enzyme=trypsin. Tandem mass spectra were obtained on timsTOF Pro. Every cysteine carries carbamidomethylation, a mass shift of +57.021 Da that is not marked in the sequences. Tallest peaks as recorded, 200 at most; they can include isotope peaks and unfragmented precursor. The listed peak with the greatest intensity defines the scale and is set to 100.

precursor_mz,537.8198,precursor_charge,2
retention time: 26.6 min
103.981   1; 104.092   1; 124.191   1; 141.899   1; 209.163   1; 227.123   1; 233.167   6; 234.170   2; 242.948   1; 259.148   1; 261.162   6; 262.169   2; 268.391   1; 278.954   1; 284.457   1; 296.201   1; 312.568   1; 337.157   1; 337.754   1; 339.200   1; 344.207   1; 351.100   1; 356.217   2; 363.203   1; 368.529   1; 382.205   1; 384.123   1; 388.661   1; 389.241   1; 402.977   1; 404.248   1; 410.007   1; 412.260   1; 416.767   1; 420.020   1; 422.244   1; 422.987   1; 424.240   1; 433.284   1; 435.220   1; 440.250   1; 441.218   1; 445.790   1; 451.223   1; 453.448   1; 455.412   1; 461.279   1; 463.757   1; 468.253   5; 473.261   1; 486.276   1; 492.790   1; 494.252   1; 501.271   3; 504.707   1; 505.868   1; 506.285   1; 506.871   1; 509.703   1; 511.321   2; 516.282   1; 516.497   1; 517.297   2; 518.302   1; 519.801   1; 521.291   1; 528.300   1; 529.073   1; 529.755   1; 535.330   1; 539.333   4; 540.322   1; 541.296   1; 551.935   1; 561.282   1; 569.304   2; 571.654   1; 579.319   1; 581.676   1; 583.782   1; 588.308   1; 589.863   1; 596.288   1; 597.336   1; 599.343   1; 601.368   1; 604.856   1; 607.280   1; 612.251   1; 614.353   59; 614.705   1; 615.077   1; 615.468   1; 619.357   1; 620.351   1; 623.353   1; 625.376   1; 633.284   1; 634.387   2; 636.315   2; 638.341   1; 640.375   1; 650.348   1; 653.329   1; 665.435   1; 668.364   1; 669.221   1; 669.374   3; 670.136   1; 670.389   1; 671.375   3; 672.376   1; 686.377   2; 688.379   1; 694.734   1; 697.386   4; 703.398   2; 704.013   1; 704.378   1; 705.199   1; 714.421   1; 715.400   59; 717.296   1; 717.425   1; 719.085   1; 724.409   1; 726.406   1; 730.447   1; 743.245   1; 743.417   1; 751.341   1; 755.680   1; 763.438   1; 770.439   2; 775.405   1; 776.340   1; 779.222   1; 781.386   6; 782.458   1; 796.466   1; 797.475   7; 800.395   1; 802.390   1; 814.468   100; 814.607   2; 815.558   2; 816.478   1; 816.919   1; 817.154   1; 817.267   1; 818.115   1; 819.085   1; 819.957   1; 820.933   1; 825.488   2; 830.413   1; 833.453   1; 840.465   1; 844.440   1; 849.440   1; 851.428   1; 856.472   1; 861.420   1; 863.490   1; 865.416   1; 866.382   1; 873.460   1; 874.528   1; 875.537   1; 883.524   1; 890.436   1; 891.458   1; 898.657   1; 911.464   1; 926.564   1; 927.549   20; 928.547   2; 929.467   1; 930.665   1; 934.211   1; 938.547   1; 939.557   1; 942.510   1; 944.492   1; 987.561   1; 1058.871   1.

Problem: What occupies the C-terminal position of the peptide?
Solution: It is lysine (K).

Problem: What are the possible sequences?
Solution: FLVTPQLEK (99%)

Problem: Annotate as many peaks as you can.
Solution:
814.468,y7
614.353,y5
715.400,y6
927.549,y8
233.167,a2
261.162,b2
697.386,y6-H2O
669.374,b6-NH3
517.297,y4
234.170,a2 isotope
686.377,b6
928.547,y8 isotope
440.250,int(TPQL)
389.241,y3
782.458,b7-NH3
461.279,b4
796.466,y7-H2O
433.284,a4
540.322,b5-H2O
597.336,y5-NH3
518.302,y4 isotope

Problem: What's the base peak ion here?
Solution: Peak m/z 814.468 -> y7: the last 7 residues (VTPQLEK), charge 1+.

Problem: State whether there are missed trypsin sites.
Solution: Zero missed sites.